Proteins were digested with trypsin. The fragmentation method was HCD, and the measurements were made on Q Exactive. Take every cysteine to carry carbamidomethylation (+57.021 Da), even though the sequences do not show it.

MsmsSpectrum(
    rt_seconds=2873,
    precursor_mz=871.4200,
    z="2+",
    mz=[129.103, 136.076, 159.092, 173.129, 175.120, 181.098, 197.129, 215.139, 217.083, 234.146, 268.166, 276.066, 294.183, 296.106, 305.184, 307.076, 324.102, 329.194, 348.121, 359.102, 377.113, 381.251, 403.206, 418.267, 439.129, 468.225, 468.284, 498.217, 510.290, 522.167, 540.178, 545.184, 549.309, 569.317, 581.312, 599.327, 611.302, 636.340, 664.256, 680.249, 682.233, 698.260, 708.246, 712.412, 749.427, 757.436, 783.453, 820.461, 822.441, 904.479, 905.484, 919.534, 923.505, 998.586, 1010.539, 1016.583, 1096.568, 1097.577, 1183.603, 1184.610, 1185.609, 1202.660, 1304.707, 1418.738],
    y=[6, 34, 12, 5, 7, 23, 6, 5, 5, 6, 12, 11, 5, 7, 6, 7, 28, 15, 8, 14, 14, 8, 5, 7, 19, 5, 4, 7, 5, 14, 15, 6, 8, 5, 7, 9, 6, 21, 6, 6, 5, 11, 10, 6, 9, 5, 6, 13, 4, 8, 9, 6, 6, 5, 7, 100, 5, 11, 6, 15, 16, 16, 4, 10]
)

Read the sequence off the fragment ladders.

A precursor at m/z 871.4200 with charge 2+ means a neutral mass of 1740.825 Da.

y ladder (C-terminus first), start = water + proton (19.018):
y2 234.146: +215.128 = a gap consistent with K + S
y3 305.184: +71.038 = A
y4 418.267: +113.083 = L/I
y5 549.309: +131.042 = M
y6 636.340: +87.031 = S
y7 749.427: +113.087 = L/I
y8 820.461: +71.034 = A
y9 919.534: +99.073 = V
y10 1016.583: +97.049 = P
y11 1202.660: +186.077 = W
y13 1418.738: +216.078 = a gap consistent with D + T, or E + S
Subtract the last y ion from the whole peptide (MH+): 323.09 = a gap consistent with C(+57.02) + Y

b series, N-terminal end first, starting from the mass of a proton (1.007):
b2 324.102: +323.095 = a gap consistent with C(+57.02) + Y
b3 439.129: +115.027 = perhaps D
b4 540.178: +101.049 = T

Result: {323.095}{115.027}TWPVALSMLA{215.128}, incomplete where a mass is shown. Leu and Ile weigh the same, so both are written L.

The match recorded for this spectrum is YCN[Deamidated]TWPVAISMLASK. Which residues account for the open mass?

323.095: YC[Carbamidomethyl], 323.094 by calculation
115.027: N[Deamidated], 115.027 by calculation
215.128: SK, 215.127 by calculation
Its calculated mass is 1740.822 Da, and the precursor gives 1740.825.

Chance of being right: 99%
Peak identities: 129.103 [y1-H2O]; 136.076 [imm(Y)]; 159.092 [imm(W)]; 197.129 [int. PV]; 217.083 [int. N[Deamidated]T]; 234.146 [y2]; 268.166 [int. PVA]; 276.066 [int. CN[Deamidated]]; 296.106 [a2]; 305.184 [y3]; 324.102 [b2]; 359.102 [int. CN[Deamidated]T-H2O]; 377.113 [int. CN[Deamidated]T]; 381.251 [int. PVAI]; 418.267 [y4]; 439.129 [b3]; 468.284 [int. PVAIS]; 522.167 [b4-H2O]; 540.178 [b4]; 549.309 [y5]; 599.327 [int. PVAISM]; 636.340 [y6]; 708.246 [b5-H2O]; 749.427 [y7]; 820.461 [y8]; 919.534 [y9]; 1016.583 [y10]; 1202.660 [y11]; 1418.738 [y13]